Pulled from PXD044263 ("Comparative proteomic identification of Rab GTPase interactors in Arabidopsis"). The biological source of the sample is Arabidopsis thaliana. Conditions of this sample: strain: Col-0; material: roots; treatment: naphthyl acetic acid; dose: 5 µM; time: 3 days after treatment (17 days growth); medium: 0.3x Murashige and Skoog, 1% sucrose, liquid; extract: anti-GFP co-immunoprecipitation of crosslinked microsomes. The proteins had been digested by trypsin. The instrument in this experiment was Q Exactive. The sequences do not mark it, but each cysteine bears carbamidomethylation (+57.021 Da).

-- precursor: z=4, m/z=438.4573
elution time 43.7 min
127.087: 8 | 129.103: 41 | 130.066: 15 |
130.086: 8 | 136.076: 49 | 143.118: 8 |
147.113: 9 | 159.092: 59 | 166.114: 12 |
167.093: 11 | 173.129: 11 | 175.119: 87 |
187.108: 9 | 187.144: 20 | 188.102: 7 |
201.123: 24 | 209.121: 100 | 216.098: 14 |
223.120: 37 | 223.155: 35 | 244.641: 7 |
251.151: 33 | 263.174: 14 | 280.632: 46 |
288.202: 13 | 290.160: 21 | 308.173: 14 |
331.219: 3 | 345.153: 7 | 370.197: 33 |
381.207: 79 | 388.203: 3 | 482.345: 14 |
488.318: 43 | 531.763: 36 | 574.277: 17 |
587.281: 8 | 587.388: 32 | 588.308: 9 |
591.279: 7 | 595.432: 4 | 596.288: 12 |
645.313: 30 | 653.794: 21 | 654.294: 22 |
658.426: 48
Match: HIGHDEWDVAMERR [0.99]
Backbone bonds with an ion: 8 of 13
Source protein: NADH dehydrogenase [ubiquinone] 1 alpha subcomplex subunit 1 (At3g08610, Q9C9Z5)
Position in protein: 39-52
Measured neutral mass: 1749.800 Da
Order taken from the database: H1-I2, W7-D8, V9-E12
Peak assignments: 175.119: y1, 381.207: y6^2, 159.092: imm W, 280.632: b5^2, 223.120: b4^2, 531.763: y8^2, 223.155: a2, 251.151: b2, 645.313: y5-NH3, 654.294: y10^2 isotope, 653.794: y10^2, 290.160: b3-H2O, 574.277: y4-NH3, 308.173: b3, 596.288: y9^2, 166.114: y2^2, 587.281: y9-H2O^2, 345.153: b6^2, 331.219: y2